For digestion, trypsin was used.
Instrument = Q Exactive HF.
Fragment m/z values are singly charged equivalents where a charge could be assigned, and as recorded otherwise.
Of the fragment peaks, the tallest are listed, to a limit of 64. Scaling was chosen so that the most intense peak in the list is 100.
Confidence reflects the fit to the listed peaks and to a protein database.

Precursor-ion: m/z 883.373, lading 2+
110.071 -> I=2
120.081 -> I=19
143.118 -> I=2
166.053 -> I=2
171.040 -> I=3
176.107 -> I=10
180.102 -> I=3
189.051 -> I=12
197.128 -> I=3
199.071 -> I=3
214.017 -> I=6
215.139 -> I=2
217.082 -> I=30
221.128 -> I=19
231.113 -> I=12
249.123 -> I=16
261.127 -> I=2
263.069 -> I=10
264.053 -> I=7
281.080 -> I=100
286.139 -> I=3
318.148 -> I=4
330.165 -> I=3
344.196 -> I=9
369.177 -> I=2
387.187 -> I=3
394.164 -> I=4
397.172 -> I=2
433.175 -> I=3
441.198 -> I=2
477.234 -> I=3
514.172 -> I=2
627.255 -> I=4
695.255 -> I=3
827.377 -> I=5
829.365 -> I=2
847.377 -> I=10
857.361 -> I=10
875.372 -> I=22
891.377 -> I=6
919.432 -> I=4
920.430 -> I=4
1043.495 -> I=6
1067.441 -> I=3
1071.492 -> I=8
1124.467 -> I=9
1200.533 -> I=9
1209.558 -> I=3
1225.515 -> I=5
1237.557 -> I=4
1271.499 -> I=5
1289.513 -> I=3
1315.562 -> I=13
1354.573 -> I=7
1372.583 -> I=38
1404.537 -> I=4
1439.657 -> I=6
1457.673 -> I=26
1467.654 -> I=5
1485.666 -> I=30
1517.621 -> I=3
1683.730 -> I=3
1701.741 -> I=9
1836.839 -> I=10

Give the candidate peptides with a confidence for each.
FTLDC(cam)THPVEDGIM(ox)D (near certain)

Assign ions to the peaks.
281.080: y2; 1372.583: b12; 1485.666: b13; 217.082: y2-CH4SO; 1457.673: a13; 875.372: b7; 221.128: a2; 120.081: immonium F; 249.123: b2; 1315.562: b11; 231.113: b2-H2O; 857.361: b7-H2O; 847.377: a7; 263.069: y2-H2O; 1200.533: b10; 344.196: b3-H2O; 1071.492: b9; 1354.573: b12-H2O; 891.377: y8; 1043.495: a9; 1225.515: y11-CH4SO; 827.377: y8-CH4SO; 1467.654: b13-H2O; 1271.499: y11-H2O; 394.164: y3; 1404.537: y12; 318.148: int. GIM(ox); 330.165: y3-CH4SO; 1517.621: y13; 197.128: int. PV; 1289.513: y11; 695.255: y6; 477.234: b4; 387.187: y4-CH4SO; 433.175: y4-H2O; 286.139: int. DGI; 215.139: int. TL; 261.127: int. IM(ox); 110.071: immonium H; 441.198: int. PVED; 514.172: int. DC(cam)TH

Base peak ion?
The ion y2 accounts for m/z 281.080: the last 2 residues (MD), charge 1+.

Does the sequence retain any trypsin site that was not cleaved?
The peptide contains none.